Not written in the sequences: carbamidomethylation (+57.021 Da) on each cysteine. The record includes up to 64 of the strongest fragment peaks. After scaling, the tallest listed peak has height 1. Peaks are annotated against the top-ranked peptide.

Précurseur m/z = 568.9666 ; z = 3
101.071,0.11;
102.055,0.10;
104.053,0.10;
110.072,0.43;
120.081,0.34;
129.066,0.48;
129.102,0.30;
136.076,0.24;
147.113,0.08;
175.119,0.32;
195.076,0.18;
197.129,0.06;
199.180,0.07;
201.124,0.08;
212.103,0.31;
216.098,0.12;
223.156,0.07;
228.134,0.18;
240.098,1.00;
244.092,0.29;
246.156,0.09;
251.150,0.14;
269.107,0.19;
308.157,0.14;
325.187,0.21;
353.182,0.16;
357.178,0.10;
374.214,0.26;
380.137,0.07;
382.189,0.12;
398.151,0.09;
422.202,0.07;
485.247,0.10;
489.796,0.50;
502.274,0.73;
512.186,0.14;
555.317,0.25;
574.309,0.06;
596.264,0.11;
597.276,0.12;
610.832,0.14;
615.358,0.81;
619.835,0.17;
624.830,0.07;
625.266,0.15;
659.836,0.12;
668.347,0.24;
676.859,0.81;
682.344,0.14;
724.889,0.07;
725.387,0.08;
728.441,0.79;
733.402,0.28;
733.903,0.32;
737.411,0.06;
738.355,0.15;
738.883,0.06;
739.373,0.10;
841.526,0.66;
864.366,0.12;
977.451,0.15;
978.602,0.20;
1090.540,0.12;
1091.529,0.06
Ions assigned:
m/z 101.071: Imm-Q
m/z 102.055: Imm-E
m/z 104.053: Imm-M
m/z 110.072: Imm-H
m/z 175.119: y_1
m/z 212.103: a_2
m/z 216.098: internal NE-CO
m/z 223.156: internal HL-CO
m/z 228.134: internal IN
m/z 240.098: b_2
m/z 244.092: internal NE
m/z 246.156: y_2
m/z 251.150: internal HL
m/z 269.107: internal MH
m/z 325.187: a_3
m/z 353.182: b_3
m/z 357.178: internal INE
m/z 374.214: y_3
m/z 380.137: internal EMH-H2O
m/z 382.189: internal MHL
m/z 398.151: internal EMH
m/z 485.247: y_4-NH3
m/z 489.796: y_8^2
m/z 502.274: y_4
m/z 555.317: y_9^2
m/z 596.264: b_5
m/z 610.832: y_10-H2O^2
m/z 615.358: y_5
m/z 619.835: y_10^2
m/z 668.347: y_11-NH3^2
m/z 676.859: y_11^2
m/z 724.889: y_12-NH3^2
m/z 725.387: y_12-NH3^2 iso1
m/z 728.441: y_6
m/z 733.402: y_12^2
m/z 733.903: y_12^2 iso1
m/z 841.526: y_7
m/z 864.366: b_7
m/z 977.451: b_8
m/z 1090.540: b_9
Best candidate: (-17.03)-QQINEMHLLIQQAR
How sure: secure, 99%
Alternative assignments: none found
Chemical formula: C73H121N23O22S | Monoisotopic mass: 1703.8777 Da | Bonds covered: 12 of 13 | From protein: Exosome complex component 10 (EXOSC10, Q01780) | Location: 564-577

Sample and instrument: The sample under study is from Homo sapiens. Sample details: strain: HEK293T; medium: DMEM with 10% fetal calf serum and 2 mM glutamine; method: Q Exactive, HCD, label-free. Digest: trypsin. The method of fragmentation was HCD.